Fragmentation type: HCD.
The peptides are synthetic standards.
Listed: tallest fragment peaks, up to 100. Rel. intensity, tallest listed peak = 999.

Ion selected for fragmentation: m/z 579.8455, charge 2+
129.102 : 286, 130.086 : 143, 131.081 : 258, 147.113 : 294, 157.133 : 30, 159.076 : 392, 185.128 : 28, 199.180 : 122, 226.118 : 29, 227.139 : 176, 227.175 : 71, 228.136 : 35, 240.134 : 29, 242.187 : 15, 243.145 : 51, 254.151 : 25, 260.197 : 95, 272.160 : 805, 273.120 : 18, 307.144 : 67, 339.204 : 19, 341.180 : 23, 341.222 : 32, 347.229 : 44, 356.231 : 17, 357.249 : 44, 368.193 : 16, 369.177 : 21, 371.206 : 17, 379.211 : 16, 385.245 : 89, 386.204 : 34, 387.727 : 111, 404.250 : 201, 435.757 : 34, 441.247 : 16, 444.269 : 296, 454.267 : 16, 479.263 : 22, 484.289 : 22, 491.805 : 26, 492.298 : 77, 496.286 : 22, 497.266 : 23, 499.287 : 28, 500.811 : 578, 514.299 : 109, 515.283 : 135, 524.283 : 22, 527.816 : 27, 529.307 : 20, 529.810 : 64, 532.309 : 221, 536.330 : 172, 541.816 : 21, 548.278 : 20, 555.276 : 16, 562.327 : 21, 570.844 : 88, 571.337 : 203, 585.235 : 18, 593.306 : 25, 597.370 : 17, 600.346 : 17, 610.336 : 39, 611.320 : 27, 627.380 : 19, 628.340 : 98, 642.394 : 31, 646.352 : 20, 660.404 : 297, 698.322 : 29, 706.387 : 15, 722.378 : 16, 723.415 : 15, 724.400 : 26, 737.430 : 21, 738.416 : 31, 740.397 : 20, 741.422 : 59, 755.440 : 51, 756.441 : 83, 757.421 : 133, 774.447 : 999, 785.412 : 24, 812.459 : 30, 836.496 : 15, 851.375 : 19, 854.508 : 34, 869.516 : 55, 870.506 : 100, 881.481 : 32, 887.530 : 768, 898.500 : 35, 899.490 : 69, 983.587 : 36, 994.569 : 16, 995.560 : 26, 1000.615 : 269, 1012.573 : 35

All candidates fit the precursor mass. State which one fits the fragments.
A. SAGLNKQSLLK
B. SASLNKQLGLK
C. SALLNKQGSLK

The answer is C, SALLNKQGSLK.

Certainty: 99%
Annotation: y(1)-H2O (129.102), y(1)-NH3 (130.086), a(2) (131.081), y(1) (147.113), AL-CO internal (157.133), b(2) (159.076), AL internal (185.128), LL-CO internal (199.180), LL internal (227.175), LN internal (228.136), y(2)-H2O (242.187), NK internal (243.145), b(3)-H2O (254.151), y(2) (260.197), b(3) (272.160), QGS internal (273.120), y(3) (347.229), LNK internal (356.231), a(4) (357.249), NKQ internal (371.206), y(7)-NH3++ (379.211), b(4) (385.245), QGSL internal (386.204), y(7)++ (387.727), y(4) (404.250), y(8)-NH3++ (435.757), b(9)-H2O++ (441.247), y(8)++ (444.269), LNKQ internal (484.289), y(9)-H2O++ (491.805), y(9)-NH3++ (492.298), b(5) (499.287), y(9)++ (500.811), y(5)-H2O (514.299), y(5)-NH3 (515.283), y(10)-NH3++ (527.816), y(5) (532.309), y(10)++ (536.330), prec-H2O++ (570.844), prec-NH3++ (571.337), b(6) (627.380), y(6)-H2O (642.394), y(6) (660.404), b(7)-H2O (737.430), b(7)-NH3 (738.416), b(7) (755.440), y(7)-H2O (756.441), y(7)-NH3 (757.421), y(7) (774.447), b(8) (812.459), y(8)-H2O (869.516), y(8)-NH3 (870.506), b(9)-H2O (881.481), y(8) (887.530), b(9) (899.490), y(9)-NH3 (983.587), b(10)-H2O (994.569), b(10)-NH3 (995.560), y(9) (1000.615), b(10) (1012.573)